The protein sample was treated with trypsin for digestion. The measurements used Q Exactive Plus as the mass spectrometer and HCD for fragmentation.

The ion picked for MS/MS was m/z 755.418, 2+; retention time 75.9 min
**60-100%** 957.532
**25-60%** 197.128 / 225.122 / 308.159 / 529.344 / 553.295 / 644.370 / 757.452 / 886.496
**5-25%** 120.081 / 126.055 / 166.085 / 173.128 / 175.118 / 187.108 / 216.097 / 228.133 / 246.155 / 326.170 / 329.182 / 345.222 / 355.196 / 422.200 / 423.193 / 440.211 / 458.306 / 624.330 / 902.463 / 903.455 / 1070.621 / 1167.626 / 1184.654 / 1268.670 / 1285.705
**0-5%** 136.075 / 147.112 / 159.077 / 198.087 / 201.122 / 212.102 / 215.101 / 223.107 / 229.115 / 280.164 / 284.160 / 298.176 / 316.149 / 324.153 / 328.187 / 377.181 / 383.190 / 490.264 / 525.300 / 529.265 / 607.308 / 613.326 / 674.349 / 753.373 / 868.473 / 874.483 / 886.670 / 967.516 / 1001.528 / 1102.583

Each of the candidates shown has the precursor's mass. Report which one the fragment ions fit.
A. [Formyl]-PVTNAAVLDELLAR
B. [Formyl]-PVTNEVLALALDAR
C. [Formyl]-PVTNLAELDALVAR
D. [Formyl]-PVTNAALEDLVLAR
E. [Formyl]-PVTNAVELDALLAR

Select C ([Formyl]-PVTNLAELDALVAR). Tally of matched b and y ions: 9 for A, 9 for B, 19 for C, 10 for D and 9 for E.

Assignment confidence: 0.85
Peak annotations: {"y9": 957.532, "y8": 886.496, "b2": 225.122, "a2": 197.128, "b5": 553.295, "b3-18": 308.159, "y7": 757.452, "y6": 644.370, "y5": 529.344, "b4-18": 422.200, "b4": 440.211, "y10": 1070.621, "y11": 1184.654, "b3": 326.170, "y2": 246.155, "TN internal": 216.097, "y3": 345.222, "y1": 175.118, "VT-28 internal": 173.128, "b6": 624.330, "b1": 126.055, "y12": 1285.705, "y4": 458.306, "TNL internal": 329.182, "y12-17": 1268.670, "NL internal": 228.133, "y11-17": 1167.626, "TN-18 internal": 198.087, "b7": 753.373, "b6-17": 607.308, "VT internal": 201.122, "LD internal": 229.115, "a3": 298.176, "a5": 525.300}